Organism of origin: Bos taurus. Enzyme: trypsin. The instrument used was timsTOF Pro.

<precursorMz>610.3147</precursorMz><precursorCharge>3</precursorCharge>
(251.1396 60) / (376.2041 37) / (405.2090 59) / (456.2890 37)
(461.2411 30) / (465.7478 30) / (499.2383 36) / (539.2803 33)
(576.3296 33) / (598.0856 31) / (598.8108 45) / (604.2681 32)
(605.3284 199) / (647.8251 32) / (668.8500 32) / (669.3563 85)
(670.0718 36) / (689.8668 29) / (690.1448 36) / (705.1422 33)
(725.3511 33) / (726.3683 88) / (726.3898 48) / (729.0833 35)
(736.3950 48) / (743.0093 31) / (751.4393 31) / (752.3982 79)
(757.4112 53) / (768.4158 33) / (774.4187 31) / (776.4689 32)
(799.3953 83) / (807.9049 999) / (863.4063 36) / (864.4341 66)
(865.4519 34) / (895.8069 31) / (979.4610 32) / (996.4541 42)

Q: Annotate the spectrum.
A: 405.2090 is y4, 605.3284 is y6 +SL, 752.3982 is y7 +F, 996.4541 is y9 +DE, 668.8500 is y12++ +KLV, 726.3683 is y13++ +D, 807.9049 is y14++ +Y, 864.4341 is y15++ +I, 539.2803 is b9++, 251.1396 is y5-NH3++, 799.3953 is y14-NH3++, 465.7478 is b8-H2O++, 647.8251 is b11-NH3++

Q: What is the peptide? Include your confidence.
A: TIYDKLVDEFSLNSGK
ID confidence: 99%